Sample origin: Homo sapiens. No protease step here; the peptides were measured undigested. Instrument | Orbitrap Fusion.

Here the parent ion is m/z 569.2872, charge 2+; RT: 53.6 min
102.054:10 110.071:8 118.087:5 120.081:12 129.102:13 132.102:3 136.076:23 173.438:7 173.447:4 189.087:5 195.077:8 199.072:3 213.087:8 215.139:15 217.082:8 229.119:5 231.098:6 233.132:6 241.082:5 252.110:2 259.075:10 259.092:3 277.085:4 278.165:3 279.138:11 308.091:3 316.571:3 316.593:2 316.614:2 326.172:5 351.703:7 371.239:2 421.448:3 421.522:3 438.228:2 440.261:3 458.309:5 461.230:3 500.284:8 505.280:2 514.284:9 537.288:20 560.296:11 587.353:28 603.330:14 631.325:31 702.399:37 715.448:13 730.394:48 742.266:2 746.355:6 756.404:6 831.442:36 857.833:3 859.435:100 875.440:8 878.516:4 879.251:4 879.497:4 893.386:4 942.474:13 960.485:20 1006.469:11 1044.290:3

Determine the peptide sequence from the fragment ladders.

The 2+ precursor ion, m/z 569.2872, has neutral mass 1136.560 Da.

Series: b; read from: N-terminus; start: a proton (1.007):
b2 215.139: +214.132 = possibly L/I + T (order not shown)
b3 371.239: +156.100 = R
b4 500.284: +129.045 = E
b5 631.325: +131.041 = M
b6 730.394: +99.069 = V
b7 859.435: +129.041 = E
b8 1006.469: +147.034 = M(+15.99)
Last b -> MH+ - H2O (whole peptide): 113.09 = L/I

These steps get as far as (214.132 Da)REMVEM(+15.99)L, leaving the gaps open. Mass does not tell L from I, so L stands for either.

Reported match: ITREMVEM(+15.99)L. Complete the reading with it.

Gap 214.132 -> IT (214.132)
Its calculated mass is 1136.557 Da, and the precursor gives 1136.560.

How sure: 0.99
Assigned peaks: 102.054: Imm-E, 132.102: y(1)+, 215.139: b(2)+, 279.138: y(2)+, 371.239: b(3)+, 500.284: b(4)+, 537.288: p-CH4SO++, 603.330: a(5)+, 631.325: b(5)+, 702.399: a(6)+, 730.394: b(6)+, 831.442: a(7)+, 859.435: b(7)+, 942.474: b(8)-CH4SO+, 960.485: y(8)-CH4SO+, 1006.469: b(8)+